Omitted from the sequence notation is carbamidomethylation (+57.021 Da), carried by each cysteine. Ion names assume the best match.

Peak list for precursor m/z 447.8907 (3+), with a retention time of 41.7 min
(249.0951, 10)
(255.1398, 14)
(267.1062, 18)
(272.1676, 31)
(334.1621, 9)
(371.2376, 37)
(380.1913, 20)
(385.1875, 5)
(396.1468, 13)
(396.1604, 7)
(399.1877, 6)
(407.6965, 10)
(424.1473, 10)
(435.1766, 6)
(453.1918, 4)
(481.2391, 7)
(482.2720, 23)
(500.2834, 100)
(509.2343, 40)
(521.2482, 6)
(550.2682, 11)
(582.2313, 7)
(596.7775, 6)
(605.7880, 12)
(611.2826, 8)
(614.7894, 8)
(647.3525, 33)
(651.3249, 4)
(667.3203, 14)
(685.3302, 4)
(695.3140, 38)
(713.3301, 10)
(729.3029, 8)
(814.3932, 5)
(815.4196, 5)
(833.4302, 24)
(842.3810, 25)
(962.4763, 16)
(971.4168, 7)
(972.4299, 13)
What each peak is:
| m/z | ion |
|---|---|
| 272.1676 | y2 |
| 371.2376 | y3 |
| 500.2834 | y4 |
| 647.3525 | y5 |
| 833.4302 | y6 |
| 962.4763 | y7 |
| 550.2682 | y8++ |
| 614.7894 | y9++ |
| 380.1913 | b3 |
| 509.2343 | b4 |
| 695.3140 | b5 |
| 842.3810 | b6 |
| 971.4168 | b7 |
| 482.2720 | y4-H2O |
| 815.4196 | y6-H2O |
| 605.7880 | y9-H2O++ |
| 481.2391 | a4 |
| 667.3203 | a5 |
| 267.1062 | int. EH |
| 582.2313 | int. EHEW |
Call: IEHEWFEVPR (prob. 99%)
Molecular formula: C63H88N16O17; Monoisotopic mass: 1340.6513 Da; Matched intensity: 75%; Precursor neutral mass: 1340.650 Da

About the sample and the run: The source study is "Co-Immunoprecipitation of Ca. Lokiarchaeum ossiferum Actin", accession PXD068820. Sample: Candidatus Lokiarchaeum ossiferum. Sample conditions: material: formaldehyde-crosslinked cell lysate; treatment: IgG beads (control); extract: immunoprecipitation, on-bead digest. Enzyme: trypsin. Instrument: timsTOF HT.